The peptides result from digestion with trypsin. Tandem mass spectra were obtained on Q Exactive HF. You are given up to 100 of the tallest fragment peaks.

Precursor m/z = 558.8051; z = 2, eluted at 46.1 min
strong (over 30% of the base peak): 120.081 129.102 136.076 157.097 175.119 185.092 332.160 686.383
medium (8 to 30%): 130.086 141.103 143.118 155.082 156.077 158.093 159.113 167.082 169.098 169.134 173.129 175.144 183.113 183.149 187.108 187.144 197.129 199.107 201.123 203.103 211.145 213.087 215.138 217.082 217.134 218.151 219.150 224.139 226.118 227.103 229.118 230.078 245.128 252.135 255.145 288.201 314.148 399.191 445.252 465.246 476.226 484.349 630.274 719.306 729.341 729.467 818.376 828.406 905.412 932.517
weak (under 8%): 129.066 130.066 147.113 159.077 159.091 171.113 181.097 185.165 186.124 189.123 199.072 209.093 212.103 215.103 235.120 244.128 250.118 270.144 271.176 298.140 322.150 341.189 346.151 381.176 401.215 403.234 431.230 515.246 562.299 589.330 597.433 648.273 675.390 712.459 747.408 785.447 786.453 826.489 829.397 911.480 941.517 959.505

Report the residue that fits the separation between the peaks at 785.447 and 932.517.
Gap of 147.070 observed, consistent with residue mass 147.068 for phenylalanine (F).

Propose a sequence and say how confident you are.
1) SPFVPATELR, probability 99%

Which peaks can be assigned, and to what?
immonium F at 120.081, y6 at 686.383, y1 at 175.119, b2 at 185.092, b3 at 332.160, a2 at 157.097, y2 at 288.201, b3-H2O at 314.148, b2-H2O at 167.082, y1-NH3 at 158.093, y8 at 932.517, internal PAT-H2O at 252.135, y2-NH3 at 271.176, y5 at 589.330, y7 at 785.447, b4 at 431.230, a4 at 403.234, internal PAT at 270.144, b8 at 829.397

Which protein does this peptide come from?
H(+)/Cl(-) exchange transporter 3 (IFM53868_00839, A0ABQ1A395, Aspergillus udagawae), residues 773 to 782 (shared; other genes: 4).

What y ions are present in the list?
y1, y2, y5, y6, y7 and y8.

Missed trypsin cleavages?
None were missed.